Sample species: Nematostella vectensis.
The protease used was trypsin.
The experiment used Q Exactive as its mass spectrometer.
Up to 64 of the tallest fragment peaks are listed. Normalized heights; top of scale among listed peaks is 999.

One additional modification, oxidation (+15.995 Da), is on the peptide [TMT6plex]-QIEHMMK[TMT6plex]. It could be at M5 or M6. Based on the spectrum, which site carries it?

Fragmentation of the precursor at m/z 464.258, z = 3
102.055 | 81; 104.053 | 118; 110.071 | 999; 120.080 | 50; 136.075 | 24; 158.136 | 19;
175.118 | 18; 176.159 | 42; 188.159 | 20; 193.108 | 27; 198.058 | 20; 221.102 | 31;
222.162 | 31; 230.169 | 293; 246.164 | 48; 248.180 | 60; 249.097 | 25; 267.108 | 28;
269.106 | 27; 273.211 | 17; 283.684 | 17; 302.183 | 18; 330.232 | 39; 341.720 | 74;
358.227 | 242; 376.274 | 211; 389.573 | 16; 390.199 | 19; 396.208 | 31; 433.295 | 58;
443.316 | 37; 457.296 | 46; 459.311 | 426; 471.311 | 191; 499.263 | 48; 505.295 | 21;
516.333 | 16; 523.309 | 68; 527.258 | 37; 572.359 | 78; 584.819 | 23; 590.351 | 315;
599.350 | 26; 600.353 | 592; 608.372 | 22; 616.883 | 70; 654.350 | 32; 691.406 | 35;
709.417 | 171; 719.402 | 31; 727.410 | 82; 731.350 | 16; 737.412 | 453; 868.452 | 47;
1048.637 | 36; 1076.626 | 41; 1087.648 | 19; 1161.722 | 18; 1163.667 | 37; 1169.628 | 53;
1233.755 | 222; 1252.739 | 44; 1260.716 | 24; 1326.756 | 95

With the modification at M6, the peptide reads [TMT6plex]-QIEHMM[Oxidation]K[TMT6plex]. Ion(s) y(2)+ at 523.309 and b(5)+ at 868.452: match for M6, no match for M5.

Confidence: very strong
What each peak is:
- imm. H, 110.071
- b(3)+, 600.353
- b(4)+, 737.412
- y(2)-CH4SO+, 459.311
- y(3)-CH4SO+, 590.351
- cleaved tag, 230.169
- b(1)+, 358.227
- y(1)+, 376.274
- b(2)+, 471.311
- a(4)+, 709.417
- imm. M, 104.053
- y(4)-CH4SO+, 727.410
- imm. E, 102.055
- a(3)+, 572.359
- y(2)+, 523.309
- b(5)+, 868.452
- a(1)+, 330.232
- a(2)+, 443.316
- y(3)+, 654.350
- y(4)++, 396.208
- b(4)-H2O+, 719.402
- EH internal, 267.108
- HM internal, 269.106
- EH-H2O internal, 249.097
- y(2)-H2O+, 505.295